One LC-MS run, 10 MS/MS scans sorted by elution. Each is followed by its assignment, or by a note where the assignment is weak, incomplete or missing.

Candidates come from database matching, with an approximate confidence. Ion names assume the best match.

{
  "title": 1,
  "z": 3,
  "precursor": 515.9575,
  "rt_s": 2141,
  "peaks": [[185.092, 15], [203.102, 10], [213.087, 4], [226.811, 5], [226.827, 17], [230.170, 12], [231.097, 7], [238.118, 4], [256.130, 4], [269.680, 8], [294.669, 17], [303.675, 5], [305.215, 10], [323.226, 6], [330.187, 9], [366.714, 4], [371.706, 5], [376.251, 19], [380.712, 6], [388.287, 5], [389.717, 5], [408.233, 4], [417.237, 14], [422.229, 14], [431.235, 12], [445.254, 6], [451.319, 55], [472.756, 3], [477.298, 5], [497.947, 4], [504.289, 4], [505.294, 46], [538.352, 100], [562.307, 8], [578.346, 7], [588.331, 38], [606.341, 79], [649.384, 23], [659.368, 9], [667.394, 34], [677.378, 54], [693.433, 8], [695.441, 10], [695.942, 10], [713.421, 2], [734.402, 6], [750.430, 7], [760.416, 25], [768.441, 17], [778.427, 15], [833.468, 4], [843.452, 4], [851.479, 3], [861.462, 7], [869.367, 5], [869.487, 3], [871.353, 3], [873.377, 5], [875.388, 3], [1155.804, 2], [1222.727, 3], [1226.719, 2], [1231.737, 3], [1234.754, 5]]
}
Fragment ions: internal-TT-18 at 185.092 | internal-TT at 203.102 | internal-Q[Deamidated]T-18 at 213.087 | internal-Q[Deamidated]T at 231.097 | y2^2 at 269.680 | tag ion at 305.215 | b1 at 376.251 | y1 at 451.319 | a2 at 477.298 | b2 at 505.294 | y2 at 538.352 | a3 at 578.346 | b3-18 at 588.331 | b3 at 606.341 | y3-18 at 649.384 | b4-18 at 659.368 | y3 at 667.394 | b4 at 677.378 | y4-18 at 750.430 | b5-18 at 760.416 | y4 at 768.441 | b5 at 778.427 | y5-18 at 851.479 | b6-18 at 861.462 | y5 at 869.487
Proposed peptides:
1. [TMTpro]-AQ[Deamidated]TATTESK[TMTpro] [0.99]
PTMs: a TMTpro tag on the N-terminus, deamidation on Q2 and a TMTpro tag on K9
Bond coverage: 8 of 8

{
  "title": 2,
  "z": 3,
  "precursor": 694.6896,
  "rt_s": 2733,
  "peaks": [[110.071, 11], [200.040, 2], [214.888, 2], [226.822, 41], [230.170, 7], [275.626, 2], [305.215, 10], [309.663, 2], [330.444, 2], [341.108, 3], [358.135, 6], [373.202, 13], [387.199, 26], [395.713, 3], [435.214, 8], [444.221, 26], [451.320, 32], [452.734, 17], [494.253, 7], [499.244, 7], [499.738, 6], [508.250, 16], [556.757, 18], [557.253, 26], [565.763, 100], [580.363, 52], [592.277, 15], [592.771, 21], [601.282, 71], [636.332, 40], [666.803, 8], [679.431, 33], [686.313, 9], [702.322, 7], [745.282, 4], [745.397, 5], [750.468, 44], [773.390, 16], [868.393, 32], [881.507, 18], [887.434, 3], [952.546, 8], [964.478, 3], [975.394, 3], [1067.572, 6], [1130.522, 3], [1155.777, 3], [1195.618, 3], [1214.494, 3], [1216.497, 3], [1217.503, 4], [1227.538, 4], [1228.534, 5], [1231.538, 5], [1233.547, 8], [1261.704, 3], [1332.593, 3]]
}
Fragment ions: immonium H at 110.071 | tag ion at 305.215 | internal-NQD at 358.135 | b3^2 at 387.199 | b4-18^2 at 435.214 | b4^2 at 444.221 | y1 at 451.320 | b5-18^2 at 499.244 | b5-17^2 at 499.738 | b5^2 at 508.250 | b6-18^2 at 556.757 | b6-17^2 at 557.253 | b6^2 at 565.763 | y2 at 580.363 | b7-18^2 at 592.277 | b7-17^2 at 592.771 | b7^2 at 601.282 | b2 at 636.332 | b8^2 at 666.803 | y3 at 679.431 | b9^2 at 702.322 | a3 at 745.397 | y4 at 750.468 | b3 at 773.390 | y5 at 881.507 | b4 at 887.434 | y6 at 952.546 | y7 at 1067.572 | b6 at 1130.522 | b8 at 1332.593
Proposed peptides:
1. [TMTpro]-W[Oxidation]EHNQDAMAVEK[TMTpro] [0.75]
2. none of these [0.25]

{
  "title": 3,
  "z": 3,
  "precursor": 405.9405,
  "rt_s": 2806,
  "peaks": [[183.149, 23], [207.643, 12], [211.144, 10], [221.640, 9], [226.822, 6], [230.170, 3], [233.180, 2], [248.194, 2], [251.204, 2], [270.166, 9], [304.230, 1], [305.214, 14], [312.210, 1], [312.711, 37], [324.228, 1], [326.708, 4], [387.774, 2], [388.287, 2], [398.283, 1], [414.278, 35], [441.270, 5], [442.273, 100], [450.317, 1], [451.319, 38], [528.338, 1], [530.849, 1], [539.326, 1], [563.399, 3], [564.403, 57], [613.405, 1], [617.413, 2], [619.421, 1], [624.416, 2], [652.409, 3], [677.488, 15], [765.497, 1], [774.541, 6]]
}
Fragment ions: no assignments
Proposed peptides: unassigned

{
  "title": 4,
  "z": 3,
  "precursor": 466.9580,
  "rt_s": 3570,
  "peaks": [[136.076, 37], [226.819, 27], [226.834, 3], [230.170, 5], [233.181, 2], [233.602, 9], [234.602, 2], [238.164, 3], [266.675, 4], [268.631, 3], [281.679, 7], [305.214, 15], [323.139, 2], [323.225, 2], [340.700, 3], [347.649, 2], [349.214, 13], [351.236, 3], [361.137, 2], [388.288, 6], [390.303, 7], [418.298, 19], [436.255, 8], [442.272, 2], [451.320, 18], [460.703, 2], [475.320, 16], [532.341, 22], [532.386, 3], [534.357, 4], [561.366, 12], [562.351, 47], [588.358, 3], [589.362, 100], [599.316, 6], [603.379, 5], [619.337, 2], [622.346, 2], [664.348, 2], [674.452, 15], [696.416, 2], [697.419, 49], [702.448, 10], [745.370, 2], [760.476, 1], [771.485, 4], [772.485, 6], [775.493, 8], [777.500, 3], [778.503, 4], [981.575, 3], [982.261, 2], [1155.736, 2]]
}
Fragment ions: immonium Y at 136.076 | tag ion at 305.214 | y3-17^2 at 340.700 | y3^2 at 349.214 | a1 at 390.303 | b1 at 418.298 | y1 at 451.320 | b2 at 475.320 | b3 at 532.341 | y2 at 534.357 | a4 at 561.366 | b4 at 589.362 | a5 at 674.452 | y3 at 697.419 | b5 at 702.448 | y7 at 981.575
Proposed peptides:
1. [TMTpro]-IGGGIYT[Dehydrated]K[TMTpro] [0.90]
PTMs: a TMTpro tag on the N-terminus, dehydration on T7 and a TMTpro tag on K8
Bond coverage: 7 of 7
Taxon: Bdellovibrio bacteriovorus

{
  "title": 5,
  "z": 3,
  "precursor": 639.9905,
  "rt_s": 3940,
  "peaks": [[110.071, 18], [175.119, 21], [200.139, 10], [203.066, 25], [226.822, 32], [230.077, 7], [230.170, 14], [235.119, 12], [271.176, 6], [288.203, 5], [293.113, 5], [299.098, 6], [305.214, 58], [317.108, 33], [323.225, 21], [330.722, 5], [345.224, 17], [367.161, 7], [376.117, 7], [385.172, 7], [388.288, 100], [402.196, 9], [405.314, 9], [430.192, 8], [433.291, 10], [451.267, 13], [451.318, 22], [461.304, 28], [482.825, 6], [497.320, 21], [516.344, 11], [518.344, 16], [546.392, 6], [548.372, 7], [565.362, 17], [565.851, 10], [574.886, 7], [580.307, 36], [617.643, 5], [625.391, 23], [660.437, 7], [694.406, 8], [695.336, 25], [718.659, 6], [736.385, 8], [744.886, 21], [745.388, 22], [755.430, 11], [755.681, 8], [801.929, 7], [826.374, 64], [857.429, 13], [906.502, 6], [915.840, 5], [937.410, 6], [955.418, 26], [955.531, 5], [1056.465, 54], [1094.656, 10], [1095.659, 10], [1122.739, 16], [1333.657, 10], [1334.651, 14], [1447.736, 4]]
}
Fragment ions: y1 at 175.119 | b2 at 203.066 | y2-17 at 271.176 | y2 at 288.203 | b3-18 at 299.098 | tag ion at 305.214 | b3 at 317.108 | internal-EMD at 376.117 | a4 at 402.196 | b4 at 430.192 | y3 at 451.267 | y4 at 580.307 | internal-NLK[TMTpro] at 660.437 | y5 at 695.336 | y9^2 at 744.886 | y9^2+i at 745.388 | y6 at 826.374 | y7-18 at 937.410 | y7 at 955.418 | y8 at 1056.465
Proposed peptides:
1. SDNLK[TMTpro]TEMDEYIR [0.99]
PTMs: a TMTpro tag on K5
Bond coverage: 11 of 12

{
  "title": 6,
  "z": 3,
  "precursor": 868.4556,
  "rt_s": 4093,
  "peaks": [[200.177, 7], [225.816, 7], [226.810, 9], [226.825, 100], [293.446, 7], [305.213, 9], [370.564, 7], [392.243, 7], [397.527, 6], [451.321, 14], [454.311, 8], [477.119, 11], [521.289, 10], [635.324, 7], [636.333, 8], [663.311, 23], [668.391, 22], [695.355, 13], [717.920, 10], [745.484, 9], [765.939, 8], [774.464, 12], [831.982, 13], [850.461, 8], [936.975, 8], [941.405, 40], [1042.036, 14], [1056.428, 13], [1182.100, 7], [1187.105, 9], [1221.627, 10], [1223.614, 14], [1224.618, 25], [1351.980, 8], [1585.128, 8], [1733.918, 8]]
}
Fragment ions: tag ion at 305.213 | b1 at 392.243 | b2 at 521.289 | y5 at 663.311 | b7^2 at 668.391 | b8^2 at 717.920 | b9^2 at 774.464 | b10^2 at 831.982 | y13^2 at 936.975 | y7 at 941.405 | y15^2 at 1042.036 | y8 at 1056.428
Proposed peptides:
1. [TMTpro]-SEPIK[TMTpro]GDVLN[Deamidated]YDEVMER [0.99]
PTMs: a TMTpro tag on the N-terminus, a TMTpro tag on K5 and deamidation on N10
Bond coverage: 8 of 16

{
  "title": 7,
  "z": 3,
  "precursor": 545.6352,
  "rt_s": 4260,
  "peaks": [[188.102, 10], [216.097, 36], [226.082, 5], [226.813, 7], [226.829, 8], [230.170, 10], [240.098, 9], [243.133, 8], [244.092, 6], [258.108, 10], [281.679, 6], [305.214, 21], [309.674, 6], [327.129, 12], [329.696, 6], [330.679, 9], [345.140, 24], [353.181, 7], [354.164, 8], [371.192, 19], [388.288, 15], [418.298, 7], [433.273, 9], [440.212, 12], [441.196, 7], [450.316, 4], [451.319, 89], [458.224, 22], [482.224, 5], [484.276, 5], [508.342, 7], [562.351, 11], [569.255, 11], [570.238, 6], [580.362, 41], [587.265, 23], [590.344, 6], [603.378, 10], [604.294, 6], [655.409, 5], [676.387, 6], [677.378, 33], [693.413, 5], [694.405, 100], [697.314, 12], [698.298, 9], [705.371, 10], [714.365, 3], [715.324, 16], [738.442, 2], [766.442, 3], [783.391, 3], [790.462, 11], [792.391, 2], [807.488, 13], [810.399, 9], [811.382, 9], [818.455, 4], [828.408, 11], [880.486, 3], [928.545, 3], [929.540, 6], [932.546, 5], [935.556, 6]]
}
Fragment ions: a2 at 188.102 | b2 at 216.097 | internal-NE-18 at 226.082 | internal-EQ-18 at 240.098 | internal-EL at 243.133 | internal-NE at 244.092 | internal-EQ at 258.108 | y2-18^2 at 281.679 | tag ion at 305.214 | b3-18 at 327.129 | b3 at 345.140 | internal-LEQ-18 at 353.181 | internal-LEQ at 371.192 | b4-18 at 440.212 | b4-17 at 441.196 | y1 at 451.319 | b4 at 458.224 | internal-LEQL at 484.276 | y2-18 at 562.351 | b5-18 at 569.255 | b5-17 at 570.238 | y2 at 580.362 | b5 at 587.265 | y3-17 at 677.378 | y3 at 694.405 | b6-18 at 697.314 | b6-17 at 698.298 | b6 at 715.324 | y4-17 at 790.462 | y4 at 807.488 | b7-18 at 810.399 | b7-17 at 811.382 | b7 at 828.408
Proposed peptides:
1. NTELEQLINEK[TMTpro] [0.99]
PTMs: a TMTpro tag on K11
Bond coverage: 9 of 10

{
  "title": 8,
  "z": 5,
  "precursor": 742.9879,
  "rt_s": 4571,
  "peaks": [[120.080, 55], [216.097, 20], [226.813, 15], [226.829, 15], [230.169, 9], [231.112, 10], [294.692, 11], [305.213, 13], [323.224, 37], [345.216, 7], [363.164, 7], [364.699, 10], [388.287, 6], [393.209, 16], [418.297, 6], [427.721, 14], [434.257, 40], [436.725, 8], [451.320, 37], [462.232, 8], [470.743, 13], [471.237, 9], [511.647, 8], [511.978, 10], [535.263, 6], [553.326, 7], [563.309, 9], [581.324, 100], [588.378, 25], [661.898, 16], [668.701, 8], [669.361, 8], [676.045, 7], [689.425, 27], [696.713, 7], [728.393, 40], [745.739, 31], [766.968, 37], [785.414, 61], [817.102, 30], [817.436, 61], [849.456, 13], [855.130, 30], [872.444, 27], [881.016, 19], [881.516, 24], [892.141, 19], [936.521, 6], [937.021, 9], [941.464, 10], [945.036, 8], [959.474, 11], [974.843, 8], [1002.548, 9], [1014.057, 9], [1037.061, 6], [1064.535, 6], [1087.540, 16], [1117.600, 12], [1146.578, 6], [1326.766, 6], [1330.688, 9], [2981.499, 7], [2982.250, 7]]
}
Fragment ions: immonium F at 120.080 | tag ion at 305.213 | internal-SQF at 363.164 | b1 at 434.257 | a2 at 553.326 | b2-18 at 563.309 | b2 at 581.324 | b3 at 728.393 | b4 at 785.414 | b5 at 872.444 | b6-18 at 941.464 | b6 at 959.474 | b7 at 1087.540
Proposed peptides:
1. [TMTpro]-EFFGSSQLSQFM[Oxidation]DQTNPLSEITHK[TMTpro]RR with an M+3 precursor [0.55]
2. [TMTpro]-EFFGSSQLSQFMDQTNPLSEITH[Oxidation]K[TMTpro]RR with an M+3 precursor [0.10]
3. [TMTpro]-EFFGSSQLSQFMDQTNP[Oxidation]LSEITHK[TMTpro]RR with an M+3 precursor [0.10]
4. none of these [0.25]

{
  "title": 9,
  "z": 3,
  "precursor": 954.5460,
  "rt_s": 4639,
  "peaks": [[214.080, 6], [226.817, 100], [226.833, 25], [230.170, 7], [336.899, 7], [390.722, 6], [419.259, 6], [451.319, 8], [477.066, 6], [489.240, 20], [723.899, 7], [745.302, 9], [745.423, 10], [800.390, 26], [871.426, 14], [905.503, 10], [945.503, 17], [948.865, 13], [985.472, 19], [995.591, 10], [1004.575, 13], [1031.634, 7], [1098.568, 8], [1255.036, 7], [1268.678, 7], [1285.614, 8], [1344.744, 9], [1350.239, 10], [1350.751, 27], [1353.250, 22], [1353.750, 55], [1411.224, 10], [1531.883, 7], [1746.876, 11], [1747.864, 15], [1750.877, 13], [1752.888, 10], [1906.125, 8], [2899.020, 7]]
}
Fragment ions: b1 at 419.259 | y4 at 489.240 | y7 at 800.390 | y8 at 871.426 | b6 at 905.503 | y9 at 985.472 | b13^2 at 995.591 | b7 at 1004.575 | y10 at 1098.568
Proposed peptides:
1. [TMTpro]-NTNITGVIVNK[TMTpro]LNAPVDEQGR with an M+1 precursor [0.90]
PTMs: a TMTpro tag on the N-terminus and a TMTpro tag on K11
Bond coverage: 8 of 20

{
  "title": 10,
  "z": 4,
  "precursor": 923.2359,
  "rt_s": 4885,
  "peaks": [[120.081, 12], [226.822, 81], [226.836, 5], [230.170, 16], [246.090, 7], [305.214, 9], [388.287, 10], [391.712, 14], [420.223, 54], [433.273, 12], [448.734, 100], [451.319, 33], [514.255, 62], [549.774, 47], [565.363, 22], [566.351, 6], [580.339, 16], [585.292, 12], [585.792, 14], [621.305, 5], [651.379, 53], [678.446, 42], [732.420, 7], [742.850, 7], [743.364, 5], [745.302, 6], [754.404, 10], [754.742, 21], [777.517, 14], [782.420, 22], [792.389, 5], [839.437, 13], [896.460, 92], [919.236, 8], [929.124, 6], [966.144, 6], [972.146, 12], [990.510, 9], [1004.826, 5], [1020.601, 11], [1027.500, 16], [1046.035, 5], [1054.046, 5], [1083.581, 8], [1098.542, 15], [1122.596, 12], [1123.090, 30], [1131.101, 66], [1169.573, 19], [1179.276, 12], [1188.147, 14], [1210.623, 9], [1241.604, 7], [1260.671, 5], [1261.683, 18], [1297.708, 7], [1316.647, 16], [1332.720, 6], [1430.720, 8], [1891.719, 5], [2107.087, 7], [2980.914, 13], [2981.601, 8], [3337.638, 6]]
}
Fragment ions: immonium F at 120.081 | internal-MGG at 246.090 | tag ion at 305.214 | b2 at 433.273 | y1 at 451.319 | y2 at 565.363 | b3 at 580.339 | b4 at 651.379 | y3 at 678.446 | internal-PSK[TMTpro]D at 732.420 | y14^3 at 754.404 | y14^3+i at 754.742 | y4 at 777.517 | b5 at 782.420 | b6 at 839.437 | b7 at 896.460 | b21^3 at 929.124 | internal-PSK[TMTpro]DEE at 990.510 | b23^3 at 1004.826 | y6 at 1020.601 | b8 at 1027.500 | b9 at 1098.542 | y14-17^2 at 1122.596 | y14-17^2+i at 1123.090 | y14^2 at 1131.101 | b10 at 1169.573 | b11 at 1316.647
Proposed peptides:
1. [TMTpro]-GAFAMGGMAAFIPSK[TMTpro]DEEHNN[Deamidated]QVLNK[TMTpro] [0.60]
2. [TMTpro]-GAFAMGGMAAFIPSK[TMTpro]DEEHNNQ[Deamidated]VLNK[TMTpro] [0.35]

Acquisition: Enzyme: trypsin. Measured on Orbitrap Fusion Lumos.